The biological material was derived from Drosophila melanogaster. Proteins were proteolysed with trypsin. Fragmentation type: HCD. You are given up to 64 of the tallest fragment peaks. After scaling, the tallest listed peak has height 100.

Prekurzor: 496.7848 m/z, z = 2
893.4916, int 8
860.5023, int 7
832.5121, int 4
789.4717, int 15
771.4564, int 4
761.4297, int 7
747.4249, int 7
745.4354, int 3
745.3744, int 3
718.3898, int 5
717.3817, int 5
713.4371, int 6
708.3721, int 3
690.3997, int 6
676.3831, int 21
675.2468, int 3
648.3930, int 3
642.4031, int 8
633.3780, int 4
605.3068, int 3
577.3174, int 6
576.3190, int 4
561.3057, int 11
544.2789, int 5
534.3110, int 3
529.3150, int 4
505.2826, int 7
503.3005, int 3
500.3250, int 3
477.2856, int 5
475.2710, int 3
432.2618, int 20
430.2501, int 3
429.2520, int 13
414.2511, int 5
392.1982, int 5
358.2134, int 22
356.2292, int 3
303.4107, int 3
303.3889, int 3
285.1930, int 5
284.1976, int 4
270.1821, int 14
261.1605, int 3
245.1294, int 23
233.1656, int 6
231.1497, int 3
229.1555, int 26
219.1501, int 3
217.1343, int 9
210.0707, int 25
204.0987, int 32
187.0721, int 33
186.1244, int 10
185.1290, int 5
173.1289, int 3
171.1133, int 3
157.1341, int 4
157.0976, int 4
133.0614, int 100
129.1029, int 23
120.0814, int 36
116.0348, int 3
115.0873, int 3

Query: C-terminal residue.
N, that is, asparagine.

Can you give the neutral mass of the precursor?
Multiplying (m/z − 1.00728) by 2 gives a neutral mass of 991.555 Da.

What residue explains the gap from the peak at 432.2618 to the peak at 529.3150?
For a gap of 97.0532, the match is proline (P), with residue mass 97.0528.

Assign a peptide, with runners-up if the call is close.
VGKFPFLAN 0.99

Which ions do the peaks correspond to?
y1 at 133.0614, y2 at 204.0987, y5 at 561.3057, y6 at 708.3721, y8 at 893.4916, b2 at 157.0976, b3 at 285.1930, b4 at 432.2618, b5 at 529.3150, b6 at 676.3831, b7 at 789.4717, b8 at 860.5023, y1-NH3 at 116.0348, y2-NH3 at 187.0721, y5-NH3 at 544.2789, b4-H2O at 414.2511, b7-H2O at 771.4564, a2 at 129.1029, a6 at 648.3930, a8 at 832.5121, int(LA-CO) at 157.1341, int(LA) at 185.1290, int(GK) at 186.1244, int(FP-CO) at 217.1343, int(FL-CO) at 233.1656, int(FP) at 245.1294, int(FL) at 261.1605, int(PFL) at 358.2134, int(FPF) at 392.1982, int(PFLA) at 429.2520, int(FPFL) at 505.2826, imm F at 120.0814

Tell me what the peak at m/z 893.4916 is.
m/z 893.4916 = y8; the last 8 residues (GKFPFLAN), charge 1+.

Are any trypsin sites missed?
The peptide has 1, after K3.

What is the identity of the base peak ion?
Peak m/z 133.0614 -> y1: the last residue (N), charge 1+.

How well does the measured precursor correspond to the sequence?
Calc. m/z 496.7818, error +6.0 ppm.